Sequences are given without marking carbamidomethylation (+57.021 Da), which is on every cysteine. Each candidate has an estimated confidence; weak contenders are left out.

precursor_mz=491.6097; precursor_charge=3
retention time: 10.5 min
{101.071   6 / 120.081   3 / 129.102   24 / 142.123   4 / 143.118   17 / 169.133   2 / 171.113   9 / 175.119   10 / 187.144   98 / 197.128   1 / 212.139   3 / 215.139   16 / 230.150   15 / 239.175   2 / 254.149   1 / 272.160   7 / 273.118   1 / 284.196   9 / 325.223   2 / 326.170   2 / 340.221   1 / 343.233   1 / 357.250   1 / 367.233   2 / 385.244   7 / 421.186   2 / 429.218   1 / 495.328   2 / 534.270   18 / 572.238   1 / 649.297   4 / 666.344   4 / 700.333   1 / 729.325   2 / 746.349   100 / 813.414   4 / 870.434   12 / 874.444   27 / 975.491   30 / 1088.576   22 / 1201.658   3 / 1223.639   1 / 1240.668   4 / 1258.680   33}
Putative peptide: TIGILTKPDLMDR
How sure: 99%
Modifications: none | Chemical formula: C64H113N17O20S | Monoisotopic mass: 1471.8069 Da | Share of listed intensity explained: 87% | Backbone bonds with an ion: 10 of 12 | Precursor neutral mass: 1471.807 Da | Residues whose order the peaks leave open: T1-I2, M11-D12
Fragment annotation: {"143.118": "int(IG-CO)", "171.113": "int(IG)", "175.119": "y1", "187.144": "a2", "197.128": "b2-H2O", "212.139": "int(TK-H2O)", "215.139": "b2", "230.150": "int(TK)", "254.149": "b3-H2O", "272.160": "b3", "273.118": "y2-NH3", "284.196": "int(IGI)", "325.223": "int(LTK-H2O)", "326.170": "int(PDL)", "343.233": "int(LTK)", "357.250": "a4", "367.233": "b4-H2O", "385.244": "b4", "421.186": "y3", "534.270": "y4", "572.238": "int(PDLMD)", "649.297": "y5", "729.325": "y6-NH3", "746.349": "y6", "874.444": "y7", "975.491": "y8", "1088.576": "y9", "1201.658": "y10", "1240.668": "y11-H2O", "1258.680": "y11"}

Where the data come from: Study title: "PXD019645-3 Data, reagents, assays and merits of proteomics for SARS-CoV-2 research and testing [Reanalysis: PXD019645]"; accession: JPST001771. Cell lysates digested, peptides fractionated into many fractions (possibly stable isotope labelled), analysed by LC-MS/MS on an Orbitrap Fusion Lumos; reanalysed with MaxQuant. Recorded for this sample: material: cells. Proteolysis: trypsin. For these measurements the instrument was Orbitrap Fusion Lumos.